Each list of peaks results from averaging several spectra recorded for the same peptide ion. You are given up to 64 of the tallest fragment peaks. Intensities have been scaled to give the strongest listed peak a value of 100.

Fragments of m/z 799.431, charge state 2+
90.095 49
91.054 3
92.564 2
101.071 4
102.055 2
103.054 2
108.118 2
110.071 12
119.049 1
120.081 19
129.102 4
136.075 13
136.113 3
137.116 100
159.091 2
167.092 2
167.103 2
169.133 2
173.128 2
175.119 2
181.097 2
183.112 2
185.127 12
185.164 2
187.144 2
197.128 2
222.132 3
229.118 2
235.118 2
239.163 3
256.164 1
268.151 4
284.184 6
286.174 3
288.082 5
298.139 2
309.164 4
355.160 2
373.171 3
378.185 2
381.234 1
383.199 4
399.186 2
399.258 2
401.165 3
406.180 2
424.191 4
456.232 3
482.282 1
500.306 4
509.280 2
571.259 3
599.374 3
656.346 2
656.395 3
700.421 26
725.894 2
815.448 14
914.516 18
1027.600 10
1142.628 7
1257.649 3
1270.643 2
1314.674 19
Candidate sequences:
1. FK(+8)GDDIVDTVTLTR(+10) (99%)
Mods: a heavy SILAC label on K2 and a heavy SILAC label on R14; Calculated mass: 1596.8478 Da; Explained intensity: 39%; Organism: Escherichia coli; Residues the ladder does not order: none
Annotation:
mz,ion
120.081,immonium F
185.127,y1+
284.184,b2+
286.174,y2+
288.082,internal GDD
309.164,internal K(+8)GD
399.258,y3+
401.165,internal GDDI
424.191,internal K(+8)GDD
456.232,b4+
500.306,y4+
571.259,b5+
599.374,y5+
700.421,y6+
725.894,y13++
815.448,y7+
914.516,y8+
1027.600,y9+
1142.628,y10+
1257.649,y11+
1314.674,y12+

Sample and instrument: The sample originates from Escherichia coli. Fragmentation was done with HCD.